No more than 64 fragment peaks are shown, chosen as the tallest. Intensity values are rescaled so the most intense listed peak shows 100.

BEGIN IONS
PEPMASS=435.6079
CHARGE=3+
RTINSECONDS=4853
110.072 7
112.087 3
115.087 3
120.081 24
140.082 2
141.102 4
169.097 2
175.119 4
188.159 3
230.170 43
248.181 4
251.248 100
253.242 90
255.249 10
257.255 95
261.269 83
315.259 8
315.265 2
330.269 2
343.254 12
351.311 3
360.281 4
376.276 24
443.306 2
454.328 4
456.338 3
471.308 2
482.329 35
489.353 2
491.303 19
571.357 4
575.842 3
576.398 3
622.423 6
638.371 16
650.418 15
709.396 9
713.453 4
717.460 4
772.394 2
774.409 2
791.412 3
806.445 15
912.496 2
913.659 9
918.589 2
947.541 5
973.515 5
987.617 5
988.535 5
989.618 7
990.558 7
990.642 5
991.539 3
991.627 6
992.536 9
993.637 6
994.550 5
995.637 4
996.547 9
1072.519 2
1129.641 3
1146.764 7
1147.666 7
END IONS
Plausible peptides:
1) [TMT6plex]-LRPAFDK[TMT6plex]	secure
Modified residues: a TMT 6/10/11-plex tag on the N-terminus and a TMT 6/10/11-plex tag on K7 | Elemental formula: C55[13C]8H103N13[15N]2O14 | Error: +0.1 ppm | Matched intensity: 25% | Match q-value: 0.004 | Source protein: Acetyl-CoA C-acetyltransferase (MGAL_10B085894, A0A8B6F6X0) | Neutral mass: 1303.802 Da | Residues whose order the peaks leave open: R2-A4
Identified fragments: 230.170 [cleaved tag], 482.329 [b2-NH3], 376.276 [y1], 120.081 [Imm-F], 491.303 [y2], 638.371 [y3], 650.418 [b4-NH3], 343.254 [b1], 315.259 [a1], 112.087 [Imm-R-NH3]

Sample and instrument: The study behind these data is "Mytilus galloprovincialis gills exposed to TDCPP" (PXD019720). This one is from Mytilus galloprovincialis. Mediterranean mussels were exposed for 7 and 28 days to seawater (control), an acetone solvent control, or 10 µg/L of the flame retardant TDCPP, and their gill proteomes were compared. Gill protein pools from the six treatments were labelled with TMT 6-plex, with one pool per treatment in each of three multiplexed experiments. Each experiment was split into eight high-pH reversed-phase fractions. Conditions of this sample: run type: fraction series; material: gills; mixed conditions: control, solvent control (acetone) and TDCPP 10 µg/L at 7 and 28 days; extract: high pH reversed-phase peptide fraction; fraction: fraction 7. Protein digestion was performed with trypsin. Acquisition was done on LTQ Orbitrap Elite.